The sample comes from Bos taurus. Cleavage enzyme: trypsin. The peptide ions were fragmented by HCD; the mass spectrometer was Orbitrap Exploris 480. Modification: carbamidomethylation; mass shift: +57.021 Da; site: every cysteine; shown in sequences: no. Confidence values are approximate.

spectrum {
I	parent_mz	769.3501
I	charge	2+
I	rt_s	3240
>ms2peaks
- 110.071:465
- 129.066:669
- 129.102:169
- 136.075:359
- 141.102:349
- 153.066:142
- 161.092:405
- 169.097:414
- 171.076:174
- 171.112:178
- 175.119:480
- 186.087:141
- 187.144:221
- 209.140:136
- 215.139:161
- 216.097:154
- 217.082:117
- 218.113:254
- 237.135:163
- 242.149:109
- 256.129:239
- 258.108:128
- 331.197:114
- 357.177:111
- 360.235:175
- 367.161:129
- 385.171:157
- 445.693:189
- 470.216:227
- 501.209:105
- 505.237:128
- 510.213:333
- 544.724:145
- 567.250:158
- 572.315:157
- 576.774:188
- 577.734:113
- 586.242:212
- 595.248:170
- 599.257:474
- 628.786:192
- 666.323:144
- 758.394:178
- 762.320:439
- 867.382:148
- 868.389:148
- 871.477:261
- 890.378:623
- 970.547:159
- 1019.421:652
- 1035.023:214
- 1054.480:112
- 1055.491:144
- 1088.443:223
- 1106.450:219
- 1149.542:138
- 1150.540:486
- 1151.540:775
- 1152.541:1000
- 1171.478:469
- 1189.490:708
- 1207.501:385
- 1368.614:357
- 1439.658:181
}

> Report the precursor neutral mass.
Computed: 1536.686 Da. Method: (m/z − 1.00728) × 2.

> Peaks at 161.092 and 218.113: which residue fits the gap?
The observed gap, 57.021, agrees with the residue mass of glycine (G), 57.021.

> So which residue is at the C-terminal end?
A, that is, alanine.

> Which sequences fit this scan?
GQFHEYQESTIGAA (firm)

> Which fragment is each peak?
1189.490 b10-H2O, 1019.421 b8, 890.378 b7, 599.257 b5, 110.071 Imm-H, 762.320 b6, 161.092 y2, 1207.501 b10, 136.075 Imm-Y, 510.213 b8^2, 218.113 y3, 470.216 b4, 1088.443 b9-H2O, 1106.450 b9, 445.693 b7^2, 595.248 b10-H2O^2, 544.724 b9-H2O^2, 186.087 b2, 331.197 y4, 242.149 int. IGA, 501.209 b8-H2O^2

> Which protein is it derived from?
Ras-related protein Rab-5C (RAB5C, Q58DS9), residues 44 to 57 (shared; other genes: 1).

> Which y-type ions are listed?
y2, y3 and y4.